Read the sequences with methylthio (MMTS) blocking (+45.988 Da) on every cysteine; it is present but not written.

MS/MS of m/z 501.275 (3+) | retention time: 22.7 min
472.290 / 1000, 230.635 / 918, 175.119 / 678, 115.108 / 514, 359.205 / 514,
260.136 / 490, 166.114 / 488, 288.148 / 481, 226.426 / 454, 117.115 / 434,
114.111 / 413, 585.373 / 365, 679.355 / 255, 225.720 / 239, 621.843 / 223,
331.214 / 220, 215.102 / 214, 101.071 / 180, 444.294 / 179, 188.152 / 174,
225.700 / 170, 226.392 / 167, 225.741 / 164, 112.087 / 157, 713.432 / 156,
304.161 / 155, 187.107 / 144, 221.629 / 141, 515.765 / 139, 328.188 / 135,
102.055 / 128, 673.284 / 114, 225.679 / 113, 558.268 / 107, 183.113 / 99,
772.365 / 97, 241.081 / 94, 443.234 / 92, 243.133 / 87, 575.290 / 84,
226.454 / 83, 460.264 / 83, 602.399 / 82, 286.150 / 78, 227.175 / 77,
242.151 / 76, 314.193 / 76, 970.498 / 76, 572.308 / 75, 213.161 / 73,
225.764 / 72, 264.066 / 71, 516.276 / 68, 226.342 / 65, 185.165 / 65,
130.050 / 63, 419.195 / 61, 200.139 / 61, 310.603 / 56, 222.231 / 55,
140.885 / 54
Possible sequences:
1. KMVIQTPMTLSPR 70%
Neutral mass: 1500.803 Da
Assigned peaks: 112.087 imm(R-NH3), 175.119 y1, 260.136 b2, 331.214 a3, 359.205 b3, 443.234 y8-NH3 2+, 444.294 a4, 472.290 b4, 515.765 b9 2+, 572.308 b10 2+, 621.843 y11 2+

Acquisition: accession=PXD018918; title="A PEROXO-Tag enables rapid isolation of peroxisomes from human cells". Sampled organism(s): Homo sapiens. Protease for the digest: trypsin. Which instrument and fragmentation? Q Exactive HF-X and HCD.